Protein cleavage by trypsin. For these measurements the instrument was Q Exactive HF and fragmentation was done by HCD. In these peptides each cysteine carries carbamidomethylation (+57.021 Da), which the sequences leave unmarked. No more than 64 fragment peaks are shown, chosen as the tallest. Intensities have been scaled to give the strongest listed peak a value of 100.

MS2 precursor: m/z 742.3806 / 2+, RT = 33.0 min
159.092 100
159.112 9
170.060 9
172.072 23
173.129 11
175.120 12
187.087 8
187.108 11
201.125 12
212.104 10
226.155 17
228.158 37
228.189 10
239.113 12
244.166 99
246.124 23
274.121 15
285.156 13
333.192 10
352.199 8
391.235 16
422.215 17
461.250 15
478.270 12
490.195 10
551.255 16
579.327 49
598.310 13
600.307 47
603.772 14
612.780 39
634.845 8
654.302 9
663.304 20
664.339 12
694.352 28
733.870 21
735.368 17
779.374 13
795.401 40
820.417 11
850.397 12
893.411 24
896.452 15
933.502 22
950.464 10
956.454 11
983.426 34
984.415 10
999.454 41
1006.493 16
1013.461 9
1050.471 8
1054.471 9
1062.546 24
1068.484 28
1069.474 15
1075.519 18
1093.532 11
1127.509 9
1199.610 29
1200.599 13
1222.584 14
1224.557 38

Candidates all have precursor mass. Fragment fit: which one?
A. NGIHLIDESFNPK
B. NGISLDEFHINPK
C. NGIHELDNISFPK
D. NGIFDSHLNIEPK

Final answer: C, NGIHELDNISFPK.

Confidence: firm
Marked peaks: 244.166 y2; 600.307 y10^2; 1199.610 y10; 893.411 b8; 1062.546 y9; 172.072 b2; 933.502 y8; 733.870 prec-NH3^2; 1075.519 b10-H2O; 422.215 b4; 226.155 y2-H2O; 391.235 y3; 551.255 b5; 1006.493 b9; 1222.584 b11-H2O; 285.156 b3; 779.374 b7; 478.270 y4; 664.339 b6; 820.417 y7; 1093.532 b10